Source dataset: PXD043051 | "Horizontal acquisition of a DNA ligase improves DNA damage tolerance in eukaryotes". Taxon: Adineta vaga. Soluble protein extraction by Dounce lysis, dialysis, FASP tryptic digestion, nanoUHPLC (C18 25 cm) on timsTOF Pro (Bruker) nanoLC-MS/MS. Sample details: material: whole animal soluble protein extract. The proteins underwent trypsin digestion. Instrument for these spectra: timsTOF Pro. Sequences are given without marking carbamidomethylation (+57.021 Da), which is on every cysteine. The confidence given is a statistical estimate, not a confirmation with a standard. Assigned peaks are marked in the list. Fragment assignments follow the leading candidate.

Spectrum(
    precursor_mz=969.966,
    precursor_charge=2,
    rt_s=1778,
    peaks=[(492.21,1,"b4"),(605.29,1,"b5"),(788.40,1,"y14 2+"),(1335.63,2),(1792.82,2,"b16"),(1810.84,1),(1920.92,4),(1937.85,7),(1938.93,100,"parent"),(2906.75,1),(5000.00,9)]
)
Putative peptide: SFEQISDGDKLEEDKAK
Posterior probability: 0.90
Close rivals: nothing close
Modifications: none; Molecular formula: C82H131N21O33; Theoretical neutral mass: 1937.9218 Da; Matched intensity: 82%; Cleavages seen: 4 of 16; Source protein: EF-hand domain-containing protein (JYZ213_LOCUS3509, A0A819B208); Residues: 147-163; Order taken from the database: S1-E3, S6-A16